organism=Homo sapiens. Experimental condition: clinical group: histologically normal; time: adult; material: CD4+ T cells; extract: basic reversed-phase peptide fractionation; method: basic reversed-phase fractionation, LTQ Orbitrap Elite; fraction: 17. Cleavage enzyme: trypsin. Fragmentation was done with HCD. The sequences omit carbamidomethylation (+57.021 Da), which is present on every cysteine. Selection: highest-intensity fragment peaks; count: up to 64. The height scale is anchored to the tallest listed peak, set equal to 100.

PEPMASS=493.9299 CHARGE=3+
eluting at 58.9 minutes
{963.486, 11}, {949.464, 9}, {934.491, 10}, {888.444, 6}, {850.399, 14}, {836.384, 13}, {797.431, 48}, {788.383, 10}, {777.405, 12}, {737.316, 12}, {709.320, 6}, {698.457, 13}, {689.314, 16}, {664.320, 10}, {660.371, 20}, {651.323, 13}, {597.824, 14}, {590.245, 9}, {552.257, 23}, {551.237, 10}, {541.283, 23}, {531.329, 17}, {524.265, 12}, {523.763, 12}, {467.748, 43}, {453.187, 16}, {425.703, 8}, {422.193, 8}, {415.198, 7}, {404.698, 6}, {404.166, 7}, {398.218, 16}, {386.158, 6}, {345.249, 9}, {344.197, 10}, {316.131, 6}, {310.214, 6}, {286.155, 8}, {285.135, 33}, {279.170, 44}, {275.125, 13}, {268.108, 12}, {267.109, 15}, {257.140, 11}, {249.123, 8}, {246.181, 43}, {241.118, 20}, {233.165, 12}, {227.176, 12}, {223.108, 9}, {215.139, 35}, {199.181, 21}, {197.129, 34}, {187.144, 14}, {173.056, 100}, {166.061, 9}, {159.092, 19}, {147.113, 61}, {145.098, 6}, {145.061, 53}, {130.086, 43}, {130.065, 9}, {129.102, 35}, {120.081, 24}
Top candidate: [Carbamyl]-ELLFHHEWVVK
Confidence in the match: 99%
Also possible: n/a
Chemical formula: C71H102N18O17
Monoisotopic mass: 1478.7670 Da
Matched intensity: 66%
Backbone bonds with an ion: 10 of 10
Species: Homo sapiens
Observed mass: 1478.768 Da
Residues whose order the peaks leave open: none
Fragment annotation: {"120.081": "imm. F", "129.102": "y1-H2O", "130.086": "y1-NH3", "145.061": "a1", "147.113": "y1", "159.092": "imm. W", "173.056": "b1", "199.181": "LL-CO internal", "227.176": "LL internal", "246.181": "y2", "257.140": "FH-CO internal", "267.109": "HE internal", "275.125": "HH internal", "285.135": "FH internal", "286.155": "WV internal", "316.131": "EW internal", "345.249": "y3", "386.158": "HHE-H2O internal", "398.218": "LFH internal", "404.166": "HHE internal", "415.198": "EWV internal", "422.193": "FHH internal", "453.187": "HEW internal", "467.748": "y7++", "531.329": "y4", "541.283": "y8++", "551.237": "FHHE internal", "552.257": "HEWV internal", "590.245": "HHEW internal", "597.824": "y9++", "660.371": "y5", "797.431": "y6", "934.491": "y7"}